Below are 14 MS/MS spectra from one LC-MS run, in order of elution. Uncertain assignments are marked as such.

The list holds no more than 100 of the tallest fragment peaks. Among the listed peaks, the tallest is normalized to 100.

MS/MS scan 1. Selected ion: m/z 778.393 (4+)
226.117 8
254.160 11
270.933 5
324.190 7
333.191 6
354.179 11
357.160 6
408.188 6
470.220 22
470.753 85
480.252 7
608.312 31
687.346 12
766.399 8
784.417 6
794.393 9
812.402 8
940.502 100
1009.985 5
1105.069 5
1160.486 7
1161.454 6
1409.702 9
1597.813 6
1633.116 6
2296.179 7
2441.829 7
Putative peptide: MPQQSVLLLHAC[Carbamidomethyl]AHNPTGVDPRPEQWK as its M+1 isotope (prob. 50%); none of these (prob. 50%)
Interpreted peaks:
y2: 333.191
y5: 687.346
y7: 940.502
y7++: 470.753
y12: 1409.702
b3: 357.160
b7: 784.417
b7-H2O: 766.399
PQ internal: 226.117
PR internal: 254.160
PQQ internal: 354.179
PRPEQ internal: 608.312
PRPEQW internal: 794.393

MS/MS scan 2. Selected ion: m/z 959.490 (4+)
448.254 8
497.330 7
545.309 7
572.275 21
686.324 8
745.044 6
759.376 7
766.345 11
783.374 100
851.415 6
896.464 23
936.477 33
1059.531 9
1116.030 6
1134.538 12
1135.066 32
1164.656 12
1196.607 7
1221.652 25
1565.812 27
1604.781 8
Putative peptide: TATAGPGNTKPSKPSAVPPGPPVYLDLC[Carbamidomethyl]YIPNHSNSK as its M+2 isotope (prob. 60%); none of these (prob. 40%)
Interpreted peaks:
y5: 572.275
y6: 686.324
y7: 783.374
y8: 896.464
y9: 1059.531
y20++: 1134.538
b17: 1565.812
y7-NH3: 766.345
PGPPV internal: 448.254
PPGPPV internal: 545.309

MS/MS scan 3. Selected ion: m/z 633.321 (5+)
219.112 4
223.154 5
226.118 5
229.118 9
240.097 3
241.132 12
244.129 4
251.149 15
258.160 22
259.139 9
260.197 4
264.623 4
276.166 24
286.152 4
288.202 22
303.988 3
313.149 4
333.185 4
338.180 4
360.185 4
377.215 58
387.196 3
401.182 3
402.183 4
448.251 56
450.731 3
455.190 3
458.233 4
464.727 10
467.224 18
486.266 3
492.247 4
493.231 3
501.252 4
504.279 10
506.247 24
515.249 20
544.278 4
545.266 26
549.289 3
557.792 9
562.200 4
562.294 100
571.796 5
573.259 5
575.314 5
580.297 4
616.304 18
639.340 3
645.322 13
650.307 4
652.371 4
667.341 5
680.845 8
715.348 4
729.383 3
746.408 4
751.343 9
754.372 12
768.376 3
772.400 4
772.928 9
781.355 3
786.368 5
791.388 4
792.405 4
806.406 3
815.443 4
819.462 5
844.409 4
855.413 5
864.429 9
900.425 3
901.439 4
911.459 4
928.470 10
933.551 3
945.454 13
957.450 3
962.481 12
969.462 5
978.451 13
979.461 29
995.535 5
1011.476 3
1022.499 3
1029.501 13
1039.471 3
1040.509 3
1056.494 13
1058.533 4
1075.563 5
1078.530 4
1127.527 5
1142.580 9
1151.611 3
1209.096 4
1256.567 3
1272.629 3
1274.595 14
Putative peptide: LDKFASEHTIFASNTSSLHITDIANATTR as its M+1 isotope (prob. 80%); LDKFASEHTIFASN[Deamidated]TSSLHITDIANATTR (prob. 15%)
Either deamidation, or the instrument picked a heavier isotope.
Protein match: 3-hydroxyacyl-CoA dehydrogenase (HADH, A0ABI7YAW0) | Organism: Felis catus
Interpreted peaks for the first candidate:
y2: 276.166
y3: 377.215
y4: 448.251
y5: 562.294
y7: 746.408
y9: 962.481
y10: 1075.563
y17++: 901.439
b2: 229.118
b4: 504.279
b5: 575.314
b7: 791.388
b8: 928.470
b8++: 464.727
b9: 1029.501
b9++: 515.249
b10: 1142.580
b10++: 571.796
b11++: 645.322
b12++: 680.845
y2-H2O: 258.160
y2-NH3: 259.139
y3-NH3: 360.185
y5-H2O: 544.278
y5-NH3: 545.266
y6-NH3: 616.304
y7-NH3: 729.383
y8-NH3: 844.409
y9-NH3: 945.454
y10-NH3: 1058.533
y15-NH3++: 792.405
b4-H2O: 486.266
b4-NH3++: 244.129
b7-H2O++: 387.196
b9-H2O: 1011.476
b9-H2O++: 506.247
b11-NH3: 1272.629
b13-H2O++: 715.348
FA internal: 219.112
LH-CO internal: 223.154
LH internal: 251.149
SLH internal: 338.180
SEHT internal: 455.190
HITD internal: 467.224

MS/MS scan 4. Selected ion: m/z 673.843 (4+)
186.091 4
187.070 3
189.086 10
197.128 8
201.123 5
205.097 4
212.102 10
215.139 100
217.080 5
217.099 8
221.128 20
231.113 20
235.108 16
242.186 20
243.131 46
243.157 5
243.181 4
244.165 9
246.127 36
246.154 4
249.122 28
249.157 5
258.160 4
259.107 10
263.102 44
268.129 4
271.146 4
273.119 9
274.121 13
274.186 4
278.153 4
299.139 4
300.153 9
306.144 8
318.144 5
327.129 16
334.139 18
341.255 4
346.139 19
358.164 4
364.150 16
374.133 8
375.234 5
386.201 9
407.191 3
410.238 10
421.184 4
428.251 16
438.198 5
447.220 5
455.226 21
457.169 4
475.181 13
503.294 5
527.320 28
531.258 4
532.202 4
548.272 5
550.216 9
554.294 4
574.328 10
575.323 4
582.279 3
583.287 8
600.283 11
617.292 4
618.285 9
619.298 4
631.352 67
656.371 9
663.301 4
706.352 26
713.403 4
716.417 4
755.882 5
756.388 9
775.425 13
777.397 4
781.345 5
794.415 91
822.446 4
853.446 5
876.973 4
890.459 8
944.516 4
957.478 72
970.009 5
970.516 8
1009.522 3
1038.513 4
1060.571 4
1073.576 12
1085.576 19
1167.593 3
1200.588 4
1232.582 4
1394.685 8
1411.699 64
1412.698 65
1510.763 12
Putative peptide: IEFDTFGELKVPNDKYYGAQTVR as its M+2 isotope (prob. 99%)
Theoretical neutral mass: 2689.3388 Da | Backbone bonds with an ion: 12 of 22 | Protein match: Fumarate hydratase, mitochondrial (FH, A0ABI7WHS5) | Organism: Felis catus
Interpreted peaks:
y2: 274.186
y3: 375.234
y4: 503.294
y5: 574.328
y6: 631.352
y7: 794.415
y8: 957.478
y9: 1085.576
y10: 1200.588
y12: 1411.699
y12++: 706.352
y13: 1510.763
y13++: 755.882
b2: 243.131
y7-NH3: 777.397
y12-NH3: 1394.685
b10-NH3++: 582.279
a2: 215.139
GE internal: 187.070
DT-CO internal: 189.086
VP internal: 197.128
TV internal: 201.123
FG internal: 205.097
PN internal: 212.102
DT internal: 217.080
TF-CO internal: 221.128
TF-H2O internal: 231.113
FD-CO internal: 235.108
LK internal: 242.186
TF internal: 249.122
FD internal: 263.102
GEL internal: 300.153
TFG internal: 306.144
PND internal: 327.129
FGE internal: 334.139
LKV internal: 341.255
FDT-H2O internal: 346.139
FDT internal: 364.150
DKY internal: 407.191
GELK internal: 428.251
FGEL internal: 447.220
KYY internal: 455.226
PNDKY internal: 618.285
y13++ isotope: 756.388
y12 isotope: 1412.698

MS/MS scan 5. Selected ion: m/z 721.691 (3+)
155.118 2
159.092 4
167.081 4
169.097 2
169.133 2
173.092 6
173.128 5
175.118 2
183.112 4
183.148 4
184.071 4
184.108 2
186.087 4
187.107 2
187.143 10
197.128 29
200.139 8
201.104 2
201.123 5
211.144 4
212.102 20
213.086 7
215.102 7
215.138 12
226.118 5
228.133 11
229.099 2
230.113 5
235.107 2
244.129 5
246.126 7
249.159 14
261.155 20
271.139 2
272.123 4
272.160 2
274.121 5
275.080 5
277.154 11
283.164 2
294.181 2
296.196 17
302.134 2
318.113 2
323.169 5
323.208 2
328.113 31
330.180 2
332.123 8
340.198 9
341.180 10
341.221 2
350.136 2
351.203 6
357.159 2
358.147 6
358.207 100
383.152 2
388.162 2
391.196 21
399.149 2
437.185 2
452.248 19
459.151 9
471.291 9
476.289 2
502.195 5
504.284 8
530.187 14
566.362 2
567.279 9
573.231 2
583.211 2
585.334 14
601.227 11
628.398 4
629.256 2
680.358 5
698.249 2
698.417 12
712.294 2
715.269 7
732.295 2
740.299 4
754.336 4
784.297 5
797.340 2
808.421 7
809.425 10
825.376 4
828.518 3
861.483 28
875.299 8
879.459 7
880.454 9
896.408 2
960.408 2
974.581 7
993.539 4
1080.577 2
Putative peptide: LTVPDDMAANC[Carbamidomethyl]IYLNIPNK as its M+1 isotope (prob. 80%); LTVPDDMAAN[Deamidated]C[Carbamidomethyl]IYLNIPNK (prob. 10%)
Either deamidation, or the instrument picked a heavier isotope.
Protein match: Dimethylargininase (DDAH1, A0ABI7YPM5) | Organism: Felis catus
Interpreted peaks for the first candidate:
y2: 261.155
y3: 358.207
y4: 471.291
y5: 585.334
y6: 698.417
y7: 861.483
b2: 215.138
y2-NH3: 244.129
y3-H2O: 340.198
y3-NH3: 341.180
b2-H2O: 197.128
b3-H2O: 296.196
b7-H2O: 754.336
b8-H2O: 825.376
b9-H2O: 896.408
a2: 187.143
MAA internal: 274.121
DMA internal: 318.113
PDD internal: 328.113
NC[Carbamidomethyl]I internal: 388.162
YLN internal: 391.196
C[Carbamidomethyl]IY internal: 437.185
PDDM internal: 459.151
IYLN internal: 504.284
PDDMA internal: 530.187
PDDMAA internal: 601.227

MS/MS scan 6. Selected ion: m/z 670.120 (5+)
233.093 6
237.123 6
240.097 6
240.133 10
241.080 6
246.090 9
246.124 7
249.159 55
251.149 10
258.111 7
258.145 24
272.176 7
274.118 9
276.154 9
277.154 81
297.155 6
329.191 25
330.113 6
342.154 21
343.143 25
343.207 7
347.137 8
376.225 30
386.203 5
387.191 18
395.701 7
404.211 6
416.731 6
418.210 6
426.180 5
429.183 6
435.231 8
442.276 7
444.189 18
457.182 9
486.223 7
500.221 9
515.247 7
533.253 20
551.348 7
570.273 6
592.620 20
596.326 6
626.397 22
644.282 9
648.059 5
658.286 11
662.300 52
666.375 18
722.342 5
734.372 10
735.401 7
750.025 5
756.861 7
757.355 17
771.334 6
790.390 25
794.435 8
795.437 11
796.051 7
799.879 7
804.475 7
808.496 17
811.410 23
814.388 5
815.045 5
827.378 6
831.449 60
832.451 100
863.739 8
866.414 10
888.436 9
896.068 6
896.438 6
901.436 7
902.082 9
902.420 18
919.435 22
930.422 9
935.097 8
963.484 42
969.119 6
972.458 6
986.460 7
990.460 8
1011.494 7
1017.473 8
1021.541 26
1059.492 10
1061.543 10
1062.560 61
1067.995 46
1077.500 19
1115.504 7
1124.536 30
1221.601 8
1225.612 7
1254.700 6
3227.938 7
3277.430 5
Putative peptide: VPMNTVDFGHITEEWRDLQSAEKEEQEK as its M+1 isotope (prob. 98%)
Theoretical neutral mass: 3344.5619 Da | Backbone bonds with an ion: 15 of 27
Interpreted peaks:
y2: 276.154
y3: 404.211
y4: 533.253
y5: 662.300
y6: 790.390
y6++: 395.701
y7: 919.435
y8: 990.460
y9: 1077.500
y14++: 888.436
y14+++: 592.620
y16++: 1017.473
y17++: 1067.995
y18++: 1124.536
y18+++: 750.025
y21+++: 863.739
y22+++: 902.082
y23+++: 935.097
b7: 757.355
y2-H2O: 258.145
y3-H2O: 386.203
y3-NH3: 387.191
y4-H2O: 515.247
y5-H2O: 644.282
y7-H2O: 901.436
y7-NH3: 902.420
y8-H2O: 972.458
y9-H2O: 1059.492
FGH internal: 342.154
PMN internal: 343.143
MNT internal: 347.137
PMNT internal: 444.189
DFGH internal: 457.182
PMNTVD internal: 658.286

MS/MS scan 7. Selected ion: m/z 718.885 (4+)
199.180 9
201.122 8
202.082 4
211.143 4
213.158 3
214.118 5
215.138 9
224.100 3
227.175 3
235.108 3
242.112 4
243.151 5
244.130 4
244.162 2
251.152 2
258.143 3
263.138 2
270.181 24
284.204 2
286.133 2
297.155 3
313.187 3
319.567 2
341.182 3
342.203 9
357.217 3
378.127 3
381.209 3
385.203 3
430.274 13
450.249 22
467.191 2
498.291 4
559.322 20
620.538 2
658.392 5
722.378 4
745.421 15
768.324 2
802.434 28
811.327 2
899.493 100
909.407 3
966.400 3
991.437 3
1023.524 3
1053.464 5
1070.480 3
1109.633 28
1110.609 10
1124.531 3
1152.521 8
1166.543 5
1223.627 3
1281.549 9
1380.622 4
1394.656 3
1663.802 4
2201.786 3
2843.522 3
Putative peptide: GVLLDISGVLHDSGEGGGVPIPGSVEALAR as its M+1 isotope (prob. 90%)
Theoretical neutral mass: 2870.5138 Da | Backbone bonds with an ion: 10 of 29 | Protein match: Phospholysine phosphohistidine inorganic pyrophosphate phosphatase (LHPP, A0ABI7WQA4) | Organism: Felis catus
Interpreted peaks:
y4: 430.274
y5: 559.322
y6: 658.392
y7: 745.421
y8: 802.434
y9: 899.493
y9++: 450.249
y11: 1109.633
b3: 270.181
b5: 498.291
b18: 1663.802
LL-CO internal: 199.180
IS internal: 201.122
PI internal: 211.143
VL internal: 213.158
GGV internal: 214.118
PGS-H2O internal: 224.100
LL internal: 227.175
PGS internal: 242.112
SGV internal: 244.130
LH internal: 251.152
ISG internal: 258.143
PGSV internal: 341.182
LLD internal: 342.203

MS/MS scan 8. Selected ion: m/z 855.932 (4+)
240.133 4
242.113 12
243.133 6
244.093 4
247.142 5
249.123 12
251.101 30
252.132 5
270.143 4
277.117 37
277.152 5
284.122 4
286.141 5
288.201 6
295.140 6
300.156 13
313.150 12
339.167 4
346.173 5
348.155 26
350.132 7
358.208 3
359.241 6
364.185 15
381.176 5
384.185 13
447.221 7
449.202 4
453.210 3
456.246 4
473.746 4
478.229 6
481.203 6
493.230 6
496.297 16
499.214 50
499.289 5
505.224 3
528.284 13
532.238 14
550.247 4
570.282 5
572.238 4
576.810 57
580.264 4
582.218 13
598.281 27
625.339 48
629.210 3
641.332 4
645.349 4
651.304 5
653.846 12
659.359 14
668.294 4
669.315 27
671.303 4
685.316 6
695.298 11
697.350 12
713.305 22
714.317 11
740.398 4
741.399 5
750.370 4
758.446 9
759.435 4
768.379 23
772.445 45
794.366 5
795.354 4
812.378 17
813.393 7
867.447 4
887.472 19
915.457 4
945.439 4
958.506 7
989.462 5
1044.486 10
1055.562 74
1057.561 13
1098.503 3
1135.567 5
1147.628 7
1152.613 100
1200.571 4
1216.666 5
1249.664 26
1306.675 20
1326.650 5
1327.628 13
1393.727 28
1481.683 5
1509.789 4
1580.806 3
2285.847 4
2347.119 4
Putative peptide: SYIEGYVPSQADVAVFEAVSGPPPADLYHALR as its M+2 isotope (prob. 95%)
Theoretical neutral mass: 3417.6881 Da | Backbone bonds with an ion: 18 of 31 | Protein match: Elongation factor 1-beta (EEF1B2, A0ABI7ZC41) | Organism: Felis catus
Interpreted peaks:
y2: 288.201
y3: 359.241
y4: 496.297
y5: 659.359
y6: 772.445
y7: 887.472
y8: 958.506
y9: 1055.562
y9++: 528.284
y10: 1152.613
y10++: 576.810
y11: 1249.664
y11++: 625.339
y12: 1306.675
y12++: 653.846
y13: 1393.727
b2: 251.101
b3: 364.185
b4: 493.230
b5: 550.247
b6: 713.305
b7: 812.378
b3-H2O: 346.173
b5-H2O: 532.238
b6-H2O: 695.298
b7-H2O: 794.366
b23-NH3: 2347.119
a6: 685.316
SGP internal: 242.113
IE internal: 243.133
VF internal: 247.142
FE-CO internal: 249.123
GPP internal: 252.132
FE internal: 277.117
YI internal: 277.152
PAD internal: 284.122
ADV internal: 286.141
PSQ-H2O internal: 295.140
IEG internal: 300.156
PSQ internal: 313.150
SGPP internal: 339.167
FEA internal: 348.155
EGY internal: 350.132
PPAD internal: 381.176
PSQA internal: 384.185
YVPS internal: 447.221
EGYV internal: 449.202
PPPAD internal: 478.229
PSQAD internal: 499.214
PSQADV internal: 598.281

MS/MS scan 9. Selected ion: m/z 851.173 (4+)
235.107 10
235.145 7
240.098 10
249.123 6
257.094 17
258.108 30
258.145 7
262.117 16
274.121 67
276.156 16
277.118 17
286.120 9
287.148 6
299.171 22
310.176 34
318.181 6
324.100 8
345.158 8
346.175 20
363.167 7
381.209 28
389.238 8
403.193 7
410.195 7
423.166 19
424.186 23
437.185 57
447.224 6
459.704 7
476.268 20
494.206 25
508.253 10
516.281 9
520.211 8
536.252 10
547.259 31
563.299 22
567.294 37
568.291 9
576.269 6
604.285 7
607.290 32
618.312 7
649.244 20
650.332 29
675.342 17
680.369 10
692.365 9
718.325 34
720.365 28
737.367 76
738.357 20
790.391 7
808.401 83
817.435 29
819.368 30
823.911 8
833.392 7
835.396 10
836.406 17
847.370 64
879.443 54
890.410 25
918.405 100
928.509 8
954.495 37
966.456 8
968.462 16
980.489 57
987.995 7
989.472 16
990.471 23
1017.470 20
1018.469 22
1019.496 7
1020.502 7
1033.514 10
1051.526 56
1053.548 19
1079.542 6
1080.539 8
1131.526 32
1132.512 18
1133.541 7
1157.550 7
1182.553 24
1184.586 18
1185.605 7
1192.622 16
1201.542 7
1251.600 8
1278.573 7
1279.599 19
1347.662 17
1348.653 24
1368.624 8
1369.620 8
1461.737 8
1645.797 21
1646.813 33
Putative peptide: FRQDGNEAVGGFFSQIGQ[Deamidated]LYMVHHLWAYK as its M+2 isotope (prob. 80%); FRQDGNEAVGGFFSQIGQLYMVHHLWAYK as its M+3 isotope (prob. 5%)
Either deamidation, or the instrument picked a heavier isotope.
Protein match: NIPSNAP domain-containing protein (NIPSNAP2, A0ABI7XNY6) | Organism: Felis catus
Interpreted peaks for the first candidate:
y2: 310.176
y3: 381.209
y4: 567.294
y5: 680.369
y6: 817.435
y7: 954.495
y8: 1053.548
y9: 1184.586
y10: 1347.662
y13: 1646.813
y13++: 823.911
y16++: 987.995
b4: 547.259
b5: 604.285
b6: 718.325
b7: 847.370
b7++: 424.186
b8: 918.405
b8++: 459.704
b9: 1017.470
b11: 1131.526
b12: 1278.573
b2-NH3: 287.148
b19-NH3++: 1018.469
a7: 819.368
a8: 890.410
a9: 989.472
GGF internal: 262.117
QIG internal: 299.171
FSQ internal: 363.167
a9 isotope: 990.471

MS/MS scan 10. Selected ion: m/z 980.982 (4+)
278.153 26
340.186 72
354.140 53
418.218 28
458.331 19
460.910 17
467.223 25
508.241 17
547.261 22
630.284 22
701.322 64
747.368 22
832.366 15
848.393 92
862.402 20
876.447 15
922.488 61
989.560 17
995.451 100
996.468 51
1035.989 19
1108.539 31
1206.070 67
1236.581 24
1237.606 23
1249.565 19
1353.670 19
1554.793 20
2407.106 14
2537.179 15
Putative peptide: TDHLYAFFIQWSPEIYAEDTGEC[Carbamidomethyl]TREPGFIVVK as its M+2 isotope (prob. 90%)
Theoretical neutral mass: 3917.8611 Da | Backbone bonds with an ion: 9 of 32 | Protein match: Oxidation resistance protein 1 (OXR1, A0ABI7WIA0) | Organism: Felis catus
Interpreted peaks:
y4: 458.331
y18++: 1035.989
b3: 354.140
b4: 467.223
b5: 630.284
b6: 701.322
b7: 848.393
b8: 995.451
b9: 1108.539
PEI internal: 340.186

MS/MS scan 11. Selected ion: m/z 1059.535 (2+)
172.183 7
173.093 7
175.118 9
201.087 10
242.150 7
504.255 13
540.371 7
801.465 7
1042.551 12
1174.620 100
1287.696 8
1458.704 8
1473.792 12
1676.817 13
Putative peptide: EALQSDWLPFELLASGGQR as its M+1 isotope (prob. 85%); none of these (prob. 15%)
Theoretical neutral mass: 2116.0589 Da | Backbone bonds with an ion: 7 of 18 | Protein match: UBX domain-containing protein (UBXN6, A0ABI8AR73) | Organism: Felis catus
Interpreted peaks:
y1: 175.118
y5: 504.255
y8: 801.465
y11: 1174.620
y12: 1287.696
y13: 1473.792
b2: 201.087
a2: 173.093
LQ internal: 242.150

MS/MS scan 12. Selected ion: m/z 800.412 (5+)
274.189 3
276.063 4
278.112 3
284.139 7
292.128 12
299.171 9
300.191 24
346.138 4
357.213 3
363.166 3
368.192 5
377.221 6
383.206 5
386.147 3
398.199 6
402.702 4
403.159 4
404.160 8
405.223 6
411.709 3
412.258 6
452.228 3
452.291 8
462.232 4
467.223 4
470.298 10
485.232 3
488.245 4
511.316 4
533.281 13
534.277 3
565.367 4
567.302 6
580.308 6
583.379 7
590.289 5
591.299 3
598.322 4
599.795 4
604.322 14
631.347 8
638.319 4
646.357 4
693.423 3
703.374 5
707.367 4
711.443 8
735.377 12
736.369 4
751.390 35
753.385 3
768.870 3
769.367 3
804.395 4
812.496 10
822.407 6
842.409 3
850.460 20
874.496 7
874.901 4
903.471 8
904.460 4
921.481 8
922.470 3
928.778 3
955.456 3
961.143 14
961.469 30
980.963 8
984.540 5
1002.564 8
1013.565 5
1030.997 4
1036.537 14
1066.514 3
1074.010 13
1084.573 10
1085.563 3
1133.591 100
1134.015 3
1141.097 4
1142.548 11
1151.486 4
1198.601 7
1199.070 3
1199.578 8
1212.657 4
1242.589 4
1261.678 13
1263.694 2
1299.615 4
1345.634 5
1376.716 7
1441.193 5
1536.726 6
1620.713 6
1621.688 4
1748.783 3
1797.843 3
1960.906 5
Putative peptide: SLVIGLQYAGIPSVNSLHSVYNFC[Carbamidomethyl]DKPWVFAQMVR as its M+2 isotope (prob. 99%)
Theoretical neutral mass: 3995.0226 Da | Backbone bonds with an ion: 27 of 34 | Protein match: Synapsin-1 (SYN1, A0ABI7VZJ9) | Organism: Felis catus
Interpreted peaks:
y2: 274.189
y3: 405.223
y4: 533.281
y5: 604.322
y6: 751.390
y7: 850.460
y8: 1036.537
y9: 1133.591
y9++: 567.302
y10: 1261.678
y10++: 631.347
y11: 1376.716
y12: 1536.726
y12++: 768.870
y13++: 842.409
y14: 1797.843
y15: 1960.906
y15++: 980.963
y17++: 1074.010
y18++: 1142.548
y19++: 1199.070
y20++: 1242.589
y21++: 1299.615
y23+++: 928.778
y24++: 1441.193
y24+++: 961.143
b3: 300.191
b5: 470.298
b6: 583.379
b7: 711.443
b8: 874.496
b10: 1002.564
y18-NH3++: 1134.015
b5-H2O: 452.291
b6-H2O: 565.367
b7-H2O: 693.423
b10-H2O: 984.540
C[Carbamidomethyl]D internal: 276.063
YN internal: 278.112
PW internal: 284.139
QY internal: 292.128
GLQ internal: 299.171
QYA internal: 363.166
PWV internal: 383.206
PSVN internal: 398.199
C[Carbamidomethyl]DK internal: 404.160
GLQY internal: 462.232
PSVNS internal: 485.232
PSVNSL internal: 598.322
y12++ isotope: 769.367
y19++ isotope: 1199.578

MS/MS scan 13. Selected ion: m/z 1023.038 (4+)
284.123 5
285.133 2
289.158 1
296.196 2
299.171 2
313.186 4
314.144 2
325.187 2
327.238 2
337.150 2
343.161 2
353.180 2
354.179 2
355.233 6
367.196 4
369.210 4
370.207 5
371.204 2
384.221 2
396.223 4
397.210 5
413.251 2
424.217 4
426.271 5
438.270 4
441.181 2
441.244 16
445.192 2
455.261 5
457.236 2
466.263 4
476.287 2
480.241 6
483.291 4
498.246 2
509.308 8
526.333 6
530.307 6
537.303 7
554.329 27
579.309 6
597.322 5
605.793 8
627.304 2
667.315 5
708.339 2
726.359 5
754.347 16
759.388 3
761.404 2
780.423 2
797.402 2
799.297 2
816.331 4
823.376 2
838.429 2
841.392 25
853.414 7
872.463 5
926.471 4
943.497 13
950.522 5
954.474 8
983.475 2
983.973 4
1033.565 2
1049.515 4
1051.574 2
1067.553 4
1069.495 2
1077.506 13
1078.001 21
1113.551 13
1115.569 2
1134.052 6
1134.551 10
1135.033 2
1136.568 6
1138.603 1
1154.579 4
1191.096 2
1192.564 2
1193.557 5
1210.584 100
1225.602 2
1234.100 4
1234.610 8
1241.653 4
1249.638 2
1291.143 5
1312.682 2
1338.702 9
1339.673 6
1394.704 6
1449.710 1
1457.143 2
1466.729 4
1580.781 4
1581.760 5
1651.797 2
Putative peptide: AVAQALPEGLTVEDILSLLGMENAANQKPPYVSSQYNR as its M+2 isotope (prob. 80%); AVAQALPEGLTVEDILSLLGMENAAN[Deamidated]QKPPYVSSQYNR as its M+1 isotope (prob. 10%); AVAQALPEGLTVEDILSLLGMEN[Deamidated]AANQKPPYVSSQYNR as its M+1 isotope (prob. 10%)
Either deamidation, or the instrument picked a heavier isotope.
Protein match: Secretogranin-2 (SCG2, A0ABI7XXW6) | Organism: Felis catus
Interpreted peaks for the first candidate:
y2: 289.158
y5: 667.315
y6: 754.347
y7: 853.414
y10: 1210.584
y10++: 605.793
y12: 1466.729
y13: 1580.781
y14: 1651.797
y17++: 983.475
y19++: 1077.506
y20++: 1134.052
y22++: 1234.100
b4: 370.207
b5: 441.244
b6: 554.329
b8: 780.423
b10: 950.522
b11: 1051.574
b14: 1394.704
y10-H2O: 1192.564
y10-NH3: 1193.557
y12-NH3: 1449.710
y22-NH3++: 1225.602
b4-NH3: 353.180
b5-NH3: 424.217
b6-NH3: 537.303
b11-H2O: 1033.565
a5: 413.251
a6: 526.333
PEG internal: 284.123
VAQ internal: 299.171
QAL internal: 313.186
ANQ internal: 314.144
NQK internal: 371.204
AQAL internal: 384.221
LPEG internal: 397.210
TVED internal: 445.192
PEGLTV internal: 597.322
y17++ isotope: 983.973
y19++ isotope: 1078.001
y20++ isotope: 1134.551
y22++ isotope: 1234.610

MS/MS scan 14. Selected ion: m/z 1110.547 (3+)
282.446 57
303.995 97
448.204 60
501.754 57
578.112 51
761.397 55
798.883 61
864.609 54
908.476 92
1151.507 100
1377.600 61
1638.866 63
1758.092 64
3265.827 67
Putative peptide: KEGDSEFMNIIANEIGSEETLLFLTVGDEK as its M+1 isotope (prob. 55%); KEGDSEFMNIIAN[Deamidated]EIGSEETLLFLTVGDEK (prob. 5%); none of these (prob. 40%)
Either deamidation, or the instrument picked a heavier isotope.
Interpreted peaks for the first candidate:
y4: 448.204
y7: 761.397
y8: 908.476
b10: 1151.507

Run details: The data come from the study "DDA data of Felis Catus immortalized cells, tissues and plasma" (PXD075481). Source species: Felis catus. Experimental condition: material: brain tissue; health: healthy. Proteins were proteolysed with trypsin. Tandem mass spectra were obtained on Q Exactive HF by means of HCD fragmentation.